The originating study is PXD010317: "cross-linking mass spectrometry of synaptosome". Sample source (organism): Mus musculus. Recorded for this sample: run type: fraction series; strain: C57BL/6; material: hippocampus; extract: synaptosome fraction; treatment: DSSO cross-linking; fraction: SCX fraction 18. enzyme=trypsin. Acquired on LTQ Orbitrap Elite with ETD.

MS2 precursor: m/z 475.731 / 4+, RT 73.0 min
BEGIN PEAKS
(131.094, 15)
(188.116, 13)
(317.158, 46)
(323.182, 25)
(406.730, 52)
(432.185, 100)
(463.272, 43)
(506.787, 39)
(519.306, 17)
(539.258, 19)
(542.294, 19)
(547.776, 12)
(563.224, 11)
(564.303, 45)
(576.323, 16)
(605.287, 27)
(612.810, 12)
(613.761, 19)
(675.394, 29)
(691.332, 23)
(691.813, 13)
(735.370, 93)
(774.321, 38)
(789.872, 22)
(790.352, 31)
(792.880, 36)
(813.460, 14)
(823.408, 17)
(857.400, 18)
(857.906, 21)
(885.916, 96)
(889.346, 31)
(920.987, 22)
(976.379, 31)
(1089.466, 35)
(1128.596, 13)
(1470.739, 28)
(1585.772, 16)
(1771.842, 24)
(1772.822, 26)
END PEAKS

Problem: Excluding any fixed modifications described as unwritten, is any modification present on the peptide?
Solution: None to report.

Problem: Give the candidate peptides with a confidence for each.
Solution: AHPGPVVHISDNPMDEGK (99%)

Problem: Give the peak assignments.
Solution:
z1: 131.094
z2: 188.116
z3: 317.158
c3: 323.182
c8^2+: 406.730
z4: 432.185
c9^2+: 463.272
c10^2+: 506.787
z5: 563.224
c11^2+: 564.303
c6: 576.323
z11^2+: 613.761
c7: 675.394
c14^2+: 735.370
z7: 774.321
z15^2+: 789.872
c15^2+: 792.880
c16^2+: 857.400
c16^2+ isotope: 857.906
c17^2+: 885.916
z8: 889.346
z9: 976.379
z10: 1089.466

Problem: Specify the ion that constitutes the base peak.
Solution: Peak at m/z 432.185, assigned z4: the last 4 residues (DEGK), charge 1+.